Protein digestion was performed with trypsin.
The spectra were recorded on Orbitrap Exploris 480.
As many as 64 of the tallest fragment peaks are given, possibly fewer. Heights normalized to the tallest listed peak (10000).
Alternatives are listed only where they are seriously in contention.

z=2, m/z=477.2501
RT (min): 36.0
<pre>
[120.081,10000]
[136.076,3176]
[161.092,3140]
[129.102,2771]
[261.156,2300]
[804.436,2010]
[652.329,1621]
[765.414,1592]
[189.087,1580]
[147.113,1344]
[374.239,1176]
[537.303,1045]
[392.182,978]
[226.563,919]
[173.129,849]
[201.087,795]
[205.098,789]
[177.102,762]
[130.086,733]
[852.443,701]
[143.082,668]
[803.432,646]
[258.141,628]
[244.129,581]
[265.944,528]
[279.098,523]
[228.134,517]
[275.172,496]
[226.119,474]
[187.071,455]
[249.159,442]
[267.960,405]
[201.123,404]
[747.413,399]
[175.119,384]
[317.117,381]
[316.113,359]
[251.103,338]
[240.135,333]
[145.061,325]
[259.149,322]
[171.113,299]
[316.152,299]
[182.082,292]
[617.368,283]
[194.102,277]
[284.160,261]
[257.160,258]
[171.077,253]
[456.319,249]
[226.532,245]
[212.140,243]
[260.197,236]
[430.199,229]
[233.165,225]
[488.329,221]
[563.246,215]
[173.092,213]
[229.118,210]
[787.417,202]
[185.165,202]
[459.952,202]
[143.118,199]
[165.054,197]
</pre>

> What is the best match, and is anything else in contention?
TSLDYINK
How sure: 0.99

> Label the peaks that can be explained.
- 136.08: Y immonium
- 161.09: a2+
- 129.10: y1-H2O+
- 261.16: y2+
- 652.33: y5+
- 765.41: y6+
- 189.09: b2+
- 147.11: y1+
- 374.24: y3+
- 537.30: y4+
- 392.18: int LDY
- 130.09: y1-NH3+
- 852.44: y7+
- 244.13: y2-NH3+
- 316.15: int SLD
- 284.16: b3-H2O+
- 171.08: b2-H2O+

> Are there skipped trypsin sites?
No.

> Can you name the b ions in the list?
b2.

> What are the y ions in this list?
y1, y2, y3, y4, y5, y6 and y7.